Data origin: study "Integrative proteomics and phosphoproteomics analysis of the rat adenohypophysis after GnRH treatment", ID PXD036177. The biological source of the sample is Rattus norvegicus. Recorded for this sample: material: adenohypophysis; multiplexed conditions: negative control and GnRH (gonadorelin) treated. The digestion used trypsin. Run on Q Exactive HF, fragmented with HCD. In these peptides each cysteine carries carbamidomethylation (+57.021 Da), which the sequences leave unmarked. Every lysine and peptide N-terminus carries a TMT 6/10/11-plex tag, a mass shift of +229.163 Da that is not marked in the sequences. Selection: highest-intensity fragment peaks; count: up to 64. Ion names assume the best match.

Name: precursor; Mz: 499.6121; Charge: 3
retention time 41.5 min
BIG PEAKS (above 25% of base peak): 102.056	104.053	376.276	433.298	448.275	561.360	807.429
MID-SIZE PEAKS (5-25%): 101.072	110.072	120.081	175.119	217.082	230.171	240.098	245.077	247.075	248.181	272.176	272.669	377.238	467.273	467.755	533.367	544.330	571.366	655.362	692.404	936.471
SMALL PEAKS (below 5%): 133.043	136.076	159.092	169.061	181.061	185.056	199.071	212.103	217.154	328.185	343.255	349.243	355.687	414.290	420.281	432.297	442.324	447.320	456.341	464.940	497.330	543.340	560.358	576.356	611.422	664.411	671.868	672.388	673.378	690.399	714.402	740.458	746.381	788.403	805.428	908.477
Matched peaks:
| m/z | ion |
|---|---|
| 561.360 | b3 |
| 433.298 | y2 |
| 807.429 | b5 |
| 448.275 | b2 |
| 376.276 | y1 |
| 104.053 | imm(M) |
| 102.056 | imm(E) |
| 230.171 | intact tag |
| 692.404 | b4 |
| 544.330 | y3-NH3 |
| 245.077 | DE internal |
| 101.072 | imm(Q) |
| 377.238 | b1 |
| 247.075 | MD internal |
| 936.471 | b6 |
| 217.082 | DE-CO internal |
| 272.669 | y3-NH3^2 |
| 120.081 | imm(F) |
| 533.367 | a3 |
| 672.388 | y4-H2O |
| 690.399 | y4 |
| 805.428 | y5 |
| 420.281 | a2 |
| 217.154 | y2^2 |
| 908.477 | a6 |
| 673.378 | y4-NH3 |
| 788.403 | y5-NH3 |
| 664.411 | a4 |
| 349.243 | a1 |
Assignment: FALMDEQGK
Confidence: 99%
Runners-up: n/a
Modified residues: only the fixed ones | Molecular formula: C61[13C]8H111N13[15N]2O19S | Calculated monoisotopic mass: 1495.8110 Da | Precursor error: +2.3 ppm | Cleavages seen: 8 of 8 | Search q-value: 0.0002 | Neutral mass: 1495.814 Da | Residues whose order the peaks leave open: none